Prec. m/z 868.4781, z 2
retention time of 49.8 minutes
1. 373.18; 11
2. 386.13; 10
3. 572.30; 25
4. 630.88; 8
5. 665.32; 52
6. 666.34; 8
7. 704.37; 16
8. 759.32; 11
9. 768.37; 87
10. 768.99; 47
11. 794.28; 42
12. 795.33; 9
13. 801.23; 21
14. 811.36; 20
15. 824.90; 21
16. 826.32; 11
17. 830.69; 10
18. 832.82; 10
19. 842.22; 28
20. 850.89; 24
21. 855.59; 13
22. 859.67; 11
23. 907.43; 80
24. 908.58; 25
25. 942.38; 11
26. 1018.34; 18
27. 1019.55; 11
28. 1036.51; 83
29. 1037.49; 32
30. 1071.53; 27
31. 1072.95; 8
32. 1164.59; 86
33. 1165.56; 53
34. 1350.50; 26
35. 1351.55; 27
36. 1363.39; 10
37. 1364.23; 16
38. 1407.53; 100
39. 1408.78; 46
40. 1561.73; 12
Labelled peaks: 1407.53 (y11); 768.37 (y12²⁺); 1164.59 (y9); 1036.51 (y8); 907.43 (y7); 1165.56 (y9 13C); 665.32 (y5); 794.28 (y6); 1037.49 (y8 13C); 1071.53 (b9); 908.58 (y7 13C); 572.30 (b5); 824.90 (y13²⁺); 811.36 (b7-H2O); 704.37 (y11²⁺); 1561.73 (b13); 942.38 (b8); 859.67 (precursor-H2O²⁺); 373.18 (y3); 759.32 (y12-H2O²⁺); 386.13 (b4); 795.33 (y6 13C); 666.34 (y5 13C)
Best match: SLKGWKEIEYEVVR
Confidence: almost certain, 99%
Chemical formula: C80H126N20O23 | Backbone bonds with an ion: 11 of 13 | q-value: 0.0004 | Organism: Homo sapiens | Measured neutral mass: 1734.942 Da

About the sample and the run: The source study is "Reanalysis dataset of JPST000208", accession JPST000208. Material from Homo sapiens was analysed. Recorded for this sample: material: cultured cells; health: colorectal cancer; mixed cell lines: SW480 (non-metastatic) and SW620 (metastatic). Protease for the digest: trypsin. These spectra were measured on LTQ Orbitrap Velos. The fragment scans are low resolution (about ±0.5 m/z).